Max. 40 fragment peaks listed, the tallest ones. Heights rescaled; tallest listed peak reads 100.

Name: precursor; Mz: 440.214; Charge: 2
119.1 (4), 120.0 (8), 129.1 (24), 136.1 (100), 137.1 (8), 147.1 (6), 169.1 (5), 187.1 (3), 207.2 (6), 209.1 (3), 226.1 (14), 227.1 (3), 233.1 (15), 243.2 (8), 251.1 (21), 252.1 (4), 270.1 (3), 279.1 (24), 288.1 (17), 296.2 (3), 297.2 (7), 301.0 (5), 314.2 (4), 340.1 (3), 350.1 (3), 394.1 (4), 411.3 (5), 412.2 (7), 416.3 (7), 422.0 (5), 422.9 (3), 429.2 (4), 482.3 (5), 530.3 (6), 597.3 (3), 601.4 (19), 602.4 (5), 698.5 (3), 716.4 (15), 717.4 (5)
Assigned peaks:
m/z 120.0: y1 +T
m/z 288.1: y3 +PA
m/z 416.3: y4 +K
m/z 530.3: y5 +N
m/z 601.4: y6 +A
m/z 716.4: y7 +D
m/z 279.1: b2 +YD
m/z 350.1: b3 +A
m/z 270.1: y3-H2O
m/z 251.1: a2
m/z 602.4: y6 13C
m/z 717.4: y7 13C
What it could be:
#1 YDANKPAT - 0.99
Modified residues: none
Chemical formula: C38H58N10O14
Share of listed intensity explained: 33%
Cleavages seen: 6 of 7
Organism: Ruminiclostridium cellulolyticum
Cleavage: one end was not made by the enzyme
Residues whose order the peaks leave open: P6-A7

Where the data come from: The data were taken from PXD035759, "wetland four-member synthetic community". A four-species synthetic wetland community (cellulolytic fermenter, sulfate reducer, hydrogenotrophic and acetoclastic methanogens) was grown on cellulose for 7 days, with or without daily sulfate addition, to study cross-feeding and the response to sulfate intrusion. Sample details: organism: Ruminiclostridium cellulolyticum + Desulfovibrio vulgaris + Methanospirillum hungatei + Methanosaeta concilii; strain: H10 + Hildenborough + JF-1 + GP6; material: cells (quad-culture cell pellet); medium: modified VM medium with 10 g/L cellulose. Enzymatic digestion was performed using trypsin. Acquisition details: instrument LTQ Orbitrap Elite, fragmentation HCD. Fragments were measured at unit resolution, so match them within 0.5 m/z.